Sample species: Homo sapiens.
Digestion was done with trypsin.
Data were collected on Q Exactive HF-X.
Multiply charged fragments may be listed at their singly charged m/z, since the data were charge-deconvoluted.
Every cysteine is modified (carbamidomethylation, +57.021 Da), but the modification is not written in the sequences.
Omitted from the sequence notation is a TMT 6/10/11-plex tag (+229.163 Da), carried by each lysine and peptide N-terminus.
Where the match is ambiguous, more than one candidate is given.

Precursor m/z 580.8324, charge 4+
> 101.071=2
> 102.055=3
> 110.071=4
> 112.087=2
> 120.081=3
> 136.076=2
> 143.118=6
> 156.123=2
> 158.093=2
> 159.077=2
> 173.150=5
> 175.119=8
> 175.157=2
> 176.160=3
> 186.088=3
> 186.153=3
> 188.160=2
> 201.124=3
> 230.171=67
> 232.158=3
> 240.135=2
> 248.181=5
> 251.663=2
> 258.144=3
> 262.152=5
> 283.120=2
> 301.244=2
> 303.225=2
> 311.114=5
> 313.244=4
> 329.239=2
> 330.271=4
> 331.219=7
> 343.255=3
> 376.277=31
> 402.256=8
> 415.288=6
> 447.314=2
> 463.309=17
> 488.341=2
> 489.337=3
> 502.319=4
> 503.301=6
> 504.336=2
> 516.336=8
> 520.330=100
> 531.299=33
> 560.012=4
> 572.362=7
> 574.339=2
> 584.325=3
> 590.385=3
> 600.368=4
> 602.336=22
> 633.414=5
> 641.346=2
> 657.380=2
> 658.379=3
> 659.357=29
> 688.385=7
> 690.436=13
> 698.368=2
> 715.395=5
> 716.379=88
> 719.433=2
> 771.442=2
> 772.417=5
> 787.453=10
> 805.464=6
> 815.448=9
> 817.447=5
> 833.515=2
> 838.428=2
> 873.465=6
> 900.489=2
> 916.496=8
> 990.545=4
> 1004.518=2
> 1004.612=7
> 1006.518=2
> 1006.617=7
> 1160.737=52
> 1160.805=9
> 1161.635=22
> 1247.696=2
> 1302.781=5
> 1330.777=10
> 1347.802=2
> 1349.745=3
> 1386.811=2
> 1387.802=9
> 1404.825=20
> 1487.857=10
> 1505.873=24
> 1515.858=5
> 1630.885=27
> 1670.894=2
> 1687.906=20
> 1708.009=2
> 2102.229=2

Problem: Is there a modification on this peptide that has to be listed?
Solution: No, none to report.

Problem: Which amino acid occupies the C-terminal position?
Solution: Lysine, K.

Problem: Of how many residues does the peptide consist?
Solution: Its length is 18 residues.

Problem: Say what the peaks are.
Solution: 376.277: y1 +K, 463.309: y2 +S, 232.158: y2 2+, 520.330: y3 +G, 633.414: y4 +I, 690.436: y5 +G, 805.464: y6 +D, 990.545: y8 +GQ, 1347.802: y9 +K, 1404.825: y10 +G, 1505.873: y11 +T, 331.219: b1 +T, 402.256: b2 +A, 531.299: b3 +E, 602.336: b4 +A, 659.357: b5 +G, 716.379: b6 +G, 815.448: b7 +V, 916.496: b8 +T, 1330.777: b10 +GK, 1387.802: b11 +G, 1515.858: b12 +Q, 1630.885: b13 +D, 1687.906: b14 +G, 502.319: y3-H2O, 251.663: y3-H2O 2+, 787.453: y6-H2O, 1386.811: y10-H2O, 1487.857: y11-H2O, 584.325: b4-H2O, 641.346: b5-H2O, 698.368: b6-H2O, 657.380: b10-NH3 2+, 1670.894: b14-NH3, 303.225: a1, 503.301: a3, 574.339: a4, 688.385: a6, 1302.781: a10, 158.093: internal-GQ-CO, 159.077: internal-TG, 186.088: internal-GQ, 201.124: internal-VT, 240.135: internal-GVT-H2O, 258.144: internal-GVT, 415.288: internal-GK, 516.336: internal-TGK, 600.368: internal-GKGQ, 101.071: imm(Q), 102.055: imm(E), 230.171: cleaved tag

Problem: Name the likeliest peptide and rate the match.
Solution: {"TAEAGGVTGKGQDGIGSK": "99%"}

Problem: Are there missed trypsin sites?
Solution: Count: 1. Location: after K10.

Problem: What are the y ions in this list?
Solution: y1, y2, y3, y4, y5, y6, y8, y9, y10 and y11.